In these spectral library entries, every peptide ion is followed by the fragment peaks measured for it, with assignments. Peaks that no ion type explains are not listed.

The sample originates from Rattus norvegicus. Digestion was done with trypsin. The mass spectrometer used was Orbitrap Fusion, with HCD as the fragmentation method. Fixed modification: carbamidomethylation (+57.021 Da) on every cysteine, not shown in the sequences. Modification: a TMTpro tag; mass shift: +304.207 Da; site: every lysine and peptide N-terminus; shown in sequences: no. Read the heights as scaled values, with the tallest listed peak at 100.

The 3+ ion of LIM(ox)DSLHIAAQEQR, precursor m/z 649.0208
158.093 6 y1-NH3
175.119 21 y1
223.156 26 internal LH-CO
251.151 17 internal LH
263.070 5 internal M(ox)D
286.151 8 y2-NH3
303.178 31 y2
305.215 14 cleaved tag
338.182 5 internal SLH
390.304 8 a1
418.299 31 b1
432.221 6 y3
476.752 11 y8++
503.388 10 a2
531.383 34 b2
560.279 9 y4
565.814 12 b7++
614.420 5 b3-CH4SO
627.688 4 precursor-CH4SO+++
631.316 23 y5
678.418 5 b3
685.327 5 y6-NH3
702.353 100 y6
729.447 16 b4-CH4SO
793.445 9 b4
815.437 63 y7
816.479 19 b5-CH4SO
862.467 7 b5-H2O
880.476 13 b5
929.561 19 b6-CH4SO
952.495 27 y8
965.566 6 a6
975.549 4 b6-H2O
993.559 16 b6
1065.579 4 y9
1267.636 4 y11
1350.676 7 y12-CH4SO
Estimated probability: 0.99